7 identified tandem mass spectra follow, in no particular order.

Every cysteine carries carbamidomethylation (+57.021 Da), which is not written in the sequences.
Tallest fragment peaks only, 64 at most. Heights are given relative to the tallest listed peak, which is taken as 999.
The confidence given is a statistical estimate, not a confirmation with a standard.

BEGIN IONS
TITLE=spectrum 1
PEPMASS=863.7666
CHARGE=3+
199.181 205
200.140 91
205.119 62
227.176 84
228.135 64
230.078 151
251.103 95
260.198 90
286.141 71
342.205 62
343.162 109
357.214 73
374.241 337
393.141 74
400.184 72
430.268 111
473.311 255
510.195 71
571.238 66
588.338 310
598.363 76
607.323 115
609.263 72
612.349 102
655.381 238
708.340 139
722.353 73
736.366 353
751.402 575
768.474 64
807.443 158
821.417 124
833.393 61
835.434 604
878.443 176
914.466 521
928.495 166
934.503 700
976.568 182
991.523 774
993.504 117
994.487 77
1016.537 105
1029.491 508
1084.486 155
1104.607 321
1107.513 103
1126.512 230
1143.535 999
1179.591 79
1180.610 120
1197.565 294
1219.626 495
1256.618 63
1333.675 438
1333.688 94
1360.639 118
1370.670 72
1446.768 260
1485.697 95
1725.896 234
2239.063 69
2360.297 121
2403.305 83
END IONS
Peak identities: 260.20 -> y2+ +LK, 374.24 -> y3+ +N, 473.31 -> y4+ +V, 588.34 -> y5+ +D, 751.40 -> y6+ +Y, 914.47 -> y7+ +Y, 1029.49 -> y8+ +D, 1143.54 -> y9+ +N, 1256.62 -> y10+ +L, 1370.67 -> y11+ +N, 1485.70 -> y12+ +D, 227.18 -> b2+ +LL, 342.21 -> b3+ +D, 607.32 -> b6+ +AGH, 736.37 -> b7+ +E, 835.43 -> b8+ +V, 934.50 -> b9+ +V, 991.52 -> b10+ +G, 1104.61 -> b11+ +I, 1219.63 -> b12+ +D, 1333.68 -> b13+ +N, 1446.77 -> b14+ +L, 357.21 -> y3-NH3+, 1126.51 -> y9-NH3+, 199.18 -> a2+, 807.44 -> a8+, 200.14 -> int. NL-CO, 228.14 -> int. NL, 230.08 -> int. DN, 286.14 -> int. GID, 343.16 -> int. IDN, 393.14 -> int. NDY, 400.18 -> int. GIDN
Top hit: LLDAGHEVVGIDNLNDYYDVNLK - 0.99
Elemental formula: C115H177N29O39
Cleavages seen: 18 of 22
Species: Enterobacter cloacae
Precursor neutral mass: 2588.278 Da
Order not fixed by the main ion series: A4-H6, L22-K23

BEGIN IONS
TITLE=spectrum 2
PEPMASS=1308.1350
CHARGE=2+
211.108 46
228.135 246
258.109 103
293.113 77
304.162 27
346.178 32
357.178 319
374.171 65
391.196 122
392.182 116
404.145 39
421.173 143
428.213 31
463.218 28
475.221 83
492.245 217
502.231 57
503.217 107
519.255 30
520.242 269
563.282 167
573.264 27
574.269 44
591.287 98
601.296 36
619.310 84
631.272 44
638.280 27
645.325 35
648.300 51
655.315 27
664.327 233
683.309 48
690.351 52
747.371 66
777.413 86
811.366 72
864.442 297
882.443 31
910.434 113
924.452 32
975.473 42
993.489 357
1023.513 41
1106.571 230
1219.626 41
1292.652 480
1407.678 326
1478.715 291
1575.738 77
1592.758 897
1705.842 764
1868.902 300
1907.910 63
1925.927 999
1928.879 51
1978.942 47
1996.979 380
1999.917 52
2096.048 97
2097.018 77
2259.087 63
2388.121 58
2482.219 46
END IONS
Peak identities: 304.16 -> y2+ +ER, 391.20 -> y3+ +S, 492.25 -> y4+ +T, 563.28 -> y5+ +A, 664.33 -> y6+ +T, 777.41 -> y7+ +L, 864.44 -> y8+ +S, 993.49 -> y9+ +E, 1106.57 -> y10+ +I, 1292.65 -> y11+ +W, 1407.68 -> y12+ +D, 1478.72 -> y13+ +A, 1592.76 -> y14+ +N, 1705.84 -> y15+ +I, 1868.90 -> y16+ +Y, 1925.93 -> y17+ +G, 1996.98 -> y18+ +A, 2096.05 -> y19+ +V, 2259.09 -> y20+ +Y, 2388.12 -> y21+ +E, 228.14 -> b2+ +VQ, 357.18 -> b3+ +E, 520.24 -> b4+ +Y, 619.31 -> b5+ +V, 690.35 -> b6+ +A, 747.37 -> b7+ +G, 910.43 -> b8+ +Y, 1023.51 -> b9+ +I, 374.17 -> y3-NH3+, 475.22 -> y4-NH3+, 975.47 -> y9-H2O+, 1575.74 -> y14-NH3+, 1907.91 -> y17-H2O+, 1978.94 -> y18-H2O+, 211.11 -> b2-NH3+, 502.23 -> b4-H2O+, 503.22 -> b4-NH3+, 601.30 -> b5-H2O+, 882.44 -> a8+, 258.11 -> int. QE, 293.11 -> int. EY, 392.18 -> int. EYV, 421.17 -> int. QEY, 463.22 -> int. EYVA
Top hit: VQEYVAGYINADWIESLTATSER - 0.99
Elemental formula: C116H175N29O40
Cleavages seen: 20 of 22
Precursor neutral mass: 2614.255 Da
Order not fixed by the main ion series: V1-Q2, E22-R23

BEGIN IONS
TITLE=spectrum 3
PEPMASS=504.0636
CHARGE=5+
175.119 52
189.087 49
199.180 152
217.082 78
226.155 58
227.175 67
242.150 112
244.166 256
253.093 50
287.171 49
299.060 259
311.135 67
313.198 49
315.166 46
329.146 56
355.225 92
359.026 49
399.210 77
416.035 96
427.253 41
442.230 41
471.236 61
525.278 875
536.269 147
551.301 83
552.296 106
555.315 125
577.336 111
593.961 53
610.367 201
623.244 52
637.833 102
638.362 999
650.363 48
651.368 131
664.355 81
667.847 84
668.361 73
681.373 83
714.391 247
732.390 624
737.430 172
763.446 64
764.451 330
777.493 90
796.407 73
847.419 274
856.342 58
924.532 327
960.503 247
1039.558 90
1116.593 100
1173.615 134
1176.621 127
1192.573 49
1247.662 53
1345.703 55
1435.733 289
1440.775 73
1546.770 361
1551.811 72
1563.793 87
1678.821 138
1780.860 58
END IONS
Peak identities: 244.17 -> y2+ +PK, 577.34 -> y5+ +GYL, 714.39 -> y6+ +H, 924.53 -> y8+ +PL, 1039.56 -> y9+ +D, 1176.62 -> y10+ +H, 1247.66 -> y11+ +A, 667.85 -> y12++ +S, 1435.73 -> y13+ +T, 1563.79 -> y14+ +Q, 1678.82 -> y15+ +D, 593.96 -> y16+++ +T, 313.20 -> b3+ +GVR, 525.28 -> b5+ +PD, 638.36 -> b6+ +L, 737.43 -> b7+ +V, 226.16 -> y2-H2O+, 1546.77 -> y14-NH3+, 610.37 -> a6+, 189.09 -> int. TS, 217.08 -> int. TD, 253.09 -> int. HD, 471.24 -> int. LHGY, 681.37 -> int. PLHGYL
Top hit: GVRPDLVTDQTSAHDPLHGYLPK - 0.99
Elemental formula: C111H174N32O35
Cleavages seen: 15 of 22
Precursor neutral mass: 2515.282 Da
Order not fixed by the main ion series: G1-R3, P4-D5, P16-L17, G19-L21, P22-K23

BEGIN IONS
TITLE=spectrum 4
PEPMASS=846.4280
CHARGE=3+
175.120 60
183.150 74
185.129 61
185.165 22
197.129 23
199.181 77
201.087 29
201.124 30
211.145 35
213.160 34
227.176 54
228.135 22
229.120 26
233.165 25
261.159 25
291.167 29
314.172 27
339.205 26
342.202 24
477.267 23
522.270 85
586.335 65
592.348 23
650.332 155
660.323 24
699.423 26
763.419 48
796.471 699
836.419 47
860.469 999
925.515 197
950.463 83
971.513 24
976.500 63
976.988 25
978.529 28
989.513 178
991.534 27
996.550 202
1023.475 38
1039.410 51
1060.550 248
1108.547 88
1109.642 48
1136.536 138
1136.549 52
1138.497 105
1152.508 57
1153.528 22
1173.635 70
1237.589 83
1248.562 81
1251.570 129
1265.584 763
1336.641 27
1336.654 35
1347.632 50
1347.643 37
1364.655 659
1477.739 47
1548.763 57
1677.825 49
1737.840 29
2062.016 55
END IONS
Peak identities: 175.12 -> y1+ +R, 522.27 -> y4+ +TVM[Oxidation], 650.33 -> y5+ +Q, 763.42 -> y6+ +I, 860.47 -> y7+ +P, 989.51 -> y8+ +E, 1060.55 -> y9+ +A, 1173.64 -> y10+ +L, 227.18 -> b2+ +LL, 342.20 -> b3+ +D, 836.42 -> b7+, 950.46 -> b8+ +N, 1136.54 -> b9+ +W, 1265.58 -> b10+ +E, 1364.66 -> b11+ +V, 1477.74 -> b12+ +L, 1548.76 -> b13+ +A, 1677.83 -> b14+ +E, 586.34 -> y5-CH4SO+, 699.42 -> y6-CH4SO+, 796.47 -> y7-CH4SO+, 925.52 -> y8-CH4SO+, 996.55 -> y9-CH4SO+, 1109.64 -> y10-CH4SO+, 1248.56 -> b10-NH3+, 1347.63 -> b11-NH3+, 199.18 -> a2+, 1108.55 -> a9+, 1237.59 -> a10+, 1336.65 -> a11+, 183.15 -> int. PI-CO, 185.13 -> int. LA, 185.17 -> int. VL-CO, 201.09 -> int. AE, 201.12 -> int. TV, 211.15 -> int. PI, 213.16 -> int. VL, 229.12 -> int. LD, 314.17 -> int. LAE, 339.21 -> int. PIQ
Top hit: LLDELDHNWEVLAEPIQTVM[Oxidation]R - 0.99
Elemental formula: C112H177N29O36S
Cleavages seen: 14 of 20
Precursor neutral mass: 2536.262 Da
Order not fixed by the main ion series: E4-H7, T18-M20

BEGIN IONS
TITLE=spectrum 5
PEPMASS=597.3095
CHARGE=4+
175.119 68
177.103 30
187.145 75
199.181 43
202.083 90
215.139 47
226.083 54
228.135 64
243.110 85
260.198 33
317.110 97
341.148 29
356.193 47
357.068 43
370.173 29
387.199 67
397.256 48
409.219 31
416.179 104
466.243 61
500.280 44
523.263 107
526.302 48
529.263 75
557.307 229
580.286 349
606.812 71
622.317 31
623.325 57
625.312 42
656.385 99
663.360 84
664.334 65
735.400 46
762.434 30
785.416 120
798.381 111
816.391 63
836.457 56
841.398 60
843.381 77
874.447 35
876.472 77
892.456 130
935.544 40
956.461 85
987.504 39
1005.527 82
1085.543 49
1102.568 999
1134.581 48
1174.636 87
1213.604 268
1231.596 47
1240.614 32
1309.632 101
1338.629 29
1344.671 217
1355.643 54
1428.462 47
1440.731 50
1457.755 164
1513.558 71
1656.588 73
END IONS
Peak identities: 260.20 -> y2+ +IK, 397.26 -> y3+ +H, 526.30 -> y4+ +E, 663.36 -> y5+ +H, 762.43 -> y6+ +V, 876.47 -> y7+ +N, 1102.57 -> y9+ +PE, 1344.67 -> y11+ +NQ, 1457.76 -> y12+ +I, 202.08 -> b2+ +NS, 317.11 -> b3+ +D, 416.18 -> b4+ +V, 529.26 -> b5+ +L, 816.39 -> b7+ +WT, 987.50 -> y8-H2O+, 1085.54 -> y9-NH3+, 1213.60 -> y10-NH3+, 606.81 -> y10-H2O++, 1440.73 -> y12-NH3+, 798.38 -> b7-H2O+, 187.15 -> int. TI-CO, 215.14 -> int. TI, 228.14 -> int. IN, 243.11 -> int. NQ, 341.15 -> int. PEN, 356.19 -> int. INQ
Top hit: NSDVLWTIINQPENVHEHIK - 0.99
Elemental formula: C106H164N30O33
Cleavages seen: 14 of 19
Species: Enterobacter cloacae
Precursor neutral mass: 2385.209 Da
Order not fixed by the main ion series: N1-S2, W6-T7, N10-Q11, P12-E13, I19-K20

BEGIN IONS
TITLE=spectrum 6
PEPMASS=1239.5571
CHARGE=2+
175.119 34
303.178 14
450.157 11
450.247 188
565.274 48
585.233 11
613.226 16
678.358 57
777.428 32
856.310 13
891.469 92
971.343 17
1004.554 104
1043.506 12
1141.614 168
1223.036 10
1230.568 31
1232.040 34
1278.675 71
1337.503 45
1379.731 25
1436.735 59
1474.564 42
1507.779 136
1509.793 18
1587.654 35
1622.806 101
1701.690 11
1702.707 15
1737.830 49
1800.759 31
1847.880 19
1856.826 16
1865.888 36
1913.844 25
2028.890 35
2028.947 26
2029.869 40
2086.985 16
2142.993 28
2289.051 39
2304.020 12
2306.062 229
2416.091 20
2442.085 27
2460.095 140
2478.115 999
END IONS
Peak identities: 175.12 -> y1+ +R, 303.18 -> y2+ +Q, 450.25 -> y3+ +F, 565.27 -> y4+ +D, 678.36 -> y5+ +L, 777.43 -> y6+ +V, 891.47 -> y7+ +N, 1004.55 -> y8+ +L, 1141.61 -> y9+ +H, 1278.68 -> y10+ +H, 1379.73 -> y11+ +T, 1436.74 -> y12+ +G, 1507.78 -> y13+ +A, 1622.81 -> y14+ +D, 1737.83 -> y15+ +D, 1865.89 -> y16+ +Q, 2028.95 -> y17+ +Y, 2142.99 -> y19+ +GG, 2306.06 -> y20+ +Y, 613.23 -> b6+, 856.31 -> b8+ +QD, 971.34 -> b9+ +D, 1337.50 -> b13+, 1474.56 -> b14+ +H, 1587.65 -> b15+ +L, 1701.69 -> b16+ +N, 1800.76 -> b17+ +V, 1913.84 -> b18+ +L, 2028.89 -> b19+ +D, 2304.02 -> b21+ +FQ, 1847.88 -> y16-H2O+, 2289.05 -> y20-NH3+, 585.23 -> a6+, 2478.12 -> p+, 1702.71 -> b16+ isotope
Top hit: GDYGGYQDDAGTHHLNVLDFQR - 0.99
Elemental formula: C107H152N32O37
Cleavages seen: 19 of 21
Species: Enterobacter cloacae
Precursor neutral mass: 2477.100 Da
Order not fixed by the main ion series: G1-D2

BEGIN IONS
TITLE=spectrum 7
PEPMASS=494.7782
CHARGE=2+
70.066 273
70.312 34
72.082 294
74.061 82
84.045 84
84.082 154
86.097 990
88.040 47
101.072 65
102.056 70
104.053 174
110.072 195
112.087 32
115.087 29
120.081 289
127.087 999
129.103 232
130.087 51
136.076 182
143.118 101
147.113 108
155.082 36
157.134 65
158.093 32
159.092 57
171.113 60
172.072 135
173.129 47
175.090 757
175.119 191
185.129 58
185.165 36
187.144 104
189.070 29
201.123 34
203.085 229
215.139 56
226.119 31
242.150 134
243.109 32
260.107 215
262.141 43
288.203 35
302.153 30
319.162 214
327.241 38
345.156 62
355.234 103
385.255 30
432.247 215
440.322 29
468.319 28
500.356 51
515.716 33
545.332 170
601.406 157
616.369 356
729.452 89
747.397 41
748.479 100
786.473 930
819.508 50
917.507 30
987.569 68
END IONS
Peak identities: 147.11 -> y1+ +K, 262.14 -> y2+ +D, 319.16 -> y3+ +G, 432.25 -> y4+ +L, 545.33 -> y5+ +L, 616.37 -> y6+ +A, 729.45 -> y7+ +L, 786.47 -> y8+ +G, 917.51 -> y9+ +M, 203.09 -> b2+ +AM, 260.11 -> b3+ +G, 129.10 -> y1-H2O+, 130.09 -> y1-NH3+, 175.09 -> a2+, 143.12 -> int. GL-CO, 157.13 -> int. LA-CO, 171.11 -> int. GL, 185.13 -> int. LA, 189.07 -> int. MG, 242.15 -> int. GLA, 302.15 -> int. MGL, 355.23 -> int. GLAL, 84.08 -> Imm-K-NH3, 86.10 -> Imm-L/I, 88.04 -> Imm-D, 104.05 -> Imm-M
Top hit: AMGLALLGDK - 0.99
Elemental formula: C43H77N11O13S
Cleavages seen: 9 of 9
Precursor neutral mass: 987.542 Da
Order not fixed by the main ion series: none

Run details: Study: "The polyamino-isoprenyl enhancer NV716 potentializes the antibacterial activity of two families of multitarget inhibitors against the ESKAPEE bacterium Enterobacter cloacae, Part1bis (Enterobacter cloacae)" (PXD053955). Sample origin: Enterobacter cloacae. The proteins underwent trypsin digestion. The experiment used Q Exactive Plus as its mass spectrometer. Processing: isotope clusters collapsed and converted to charge 1; other peaks left as measured.